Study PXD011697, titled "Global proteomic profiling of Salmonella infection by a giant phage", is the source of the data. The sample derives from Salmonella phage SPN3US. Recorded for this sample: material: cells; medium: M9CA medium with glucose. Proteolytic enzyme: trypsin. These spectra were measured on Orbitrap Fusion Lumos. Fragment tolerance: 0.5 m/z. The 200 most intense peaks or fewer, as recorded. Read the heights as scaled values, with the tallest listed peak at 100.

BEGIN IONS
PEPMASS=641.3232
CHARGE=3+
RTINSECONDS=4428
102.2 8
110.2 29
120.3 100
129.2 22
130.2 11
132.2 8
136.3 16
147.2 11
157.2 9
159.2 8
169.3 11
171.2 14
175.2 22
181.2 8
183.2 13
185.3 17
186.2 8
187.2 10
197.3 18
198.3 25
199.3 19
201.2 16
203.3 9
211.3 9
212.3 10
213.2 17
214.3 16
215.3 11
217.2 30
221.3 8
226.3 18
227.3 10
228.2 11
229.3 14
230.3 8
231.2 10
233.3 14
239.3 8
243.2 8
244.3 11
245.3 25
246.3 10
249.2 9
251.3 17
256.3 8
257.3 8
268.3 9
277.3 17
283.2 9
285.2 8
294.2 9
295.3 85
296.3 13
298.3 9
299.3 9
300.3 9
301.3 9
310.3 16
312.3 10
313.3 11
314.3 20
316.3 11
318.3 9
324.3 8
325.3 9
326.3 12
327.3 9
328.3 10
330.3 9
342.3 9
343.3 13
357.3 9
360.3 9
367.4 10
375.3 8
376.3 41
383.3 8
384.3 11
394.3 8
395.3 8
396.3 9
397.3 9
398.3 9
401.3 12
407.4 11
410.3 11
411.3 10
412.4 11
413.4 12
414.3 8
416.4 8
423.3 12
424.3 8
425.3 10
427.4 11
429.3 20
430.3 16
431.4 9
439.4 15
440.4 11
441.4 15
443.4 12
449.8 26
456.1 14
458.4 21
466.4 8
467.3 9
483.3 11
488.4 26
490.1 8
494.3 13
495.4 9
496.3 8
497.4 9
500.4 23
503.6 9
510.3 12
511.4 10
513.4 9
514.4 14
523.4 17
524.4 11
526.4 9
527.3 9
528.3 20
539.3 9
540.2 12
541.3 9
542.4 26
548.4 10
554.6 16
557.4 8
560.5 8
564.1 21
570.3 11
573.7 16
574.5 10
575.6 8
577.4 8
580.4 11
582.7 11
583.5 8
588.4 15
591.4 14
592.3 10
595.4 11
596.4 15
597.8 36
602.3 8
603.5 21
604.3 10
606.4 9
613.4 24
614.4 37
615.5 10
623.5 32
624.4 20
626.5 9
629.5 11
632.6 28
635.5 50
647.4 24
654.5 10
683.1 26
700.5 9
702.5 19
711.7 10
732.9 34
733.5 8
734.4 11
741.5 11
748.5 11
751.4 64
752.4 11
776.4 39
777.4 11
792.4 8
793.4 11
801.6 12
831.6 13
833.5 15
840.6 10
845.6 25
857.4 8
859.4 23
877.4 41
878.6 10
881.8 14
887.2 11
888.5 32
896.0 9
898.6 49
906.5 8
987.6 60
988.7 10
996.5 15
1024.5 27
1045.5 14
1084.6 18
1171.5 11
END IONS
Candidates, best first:
1. VRDEFETFFHRPQTL (firm)
Mods: none | Elemental formula: C88H128N24O25 | Theoretical neutral mass: 1920.9482 Da | Cleavage: one end was not made by the enzyme | Order not shown by the fragments: V1-R2, D3-E4, E6-T7, P12-Q13
Annotated peaks: [(132.2, "y(1)"), (233.3, "y(2)"), (458.4, "y(4)"), (614.4, "y(5)"), (751.4, "y(6)"), (376.3, "y(6)²⁺"), (898.6, "y(7)"), (449.8, "y(7)²⁺"), (1045.5, "y(8)"), (523.4, "y(8)²⁺"), (256.3, "b(2)"), (500.4, "b(4)"), (647.4, "b(5)"), (877.4, "b(7)"), (439.4, "b(7)²⁺"), (1024.5, "b(8)"), (1171.5, "b(9)"), (732.9, "b(11)²⁺"), (845.6, "b(13)²⁺"), (896.0, "b(14)²⁺"), (597.8, "b(14)³⁺"), (228.2, "a(2)"), (343.3, "a(3) or y(3)-H2O"), (776.4, "b(6) or y(12)²⁺"), (635.5, "precursor-H2O³⁺"), (110.2, "imm. H"), (120.3, "imm. F"), (615.5, "y(5) iso1"), (752.4, "y(6) iso1"), (878.6, "b(7) iso1")]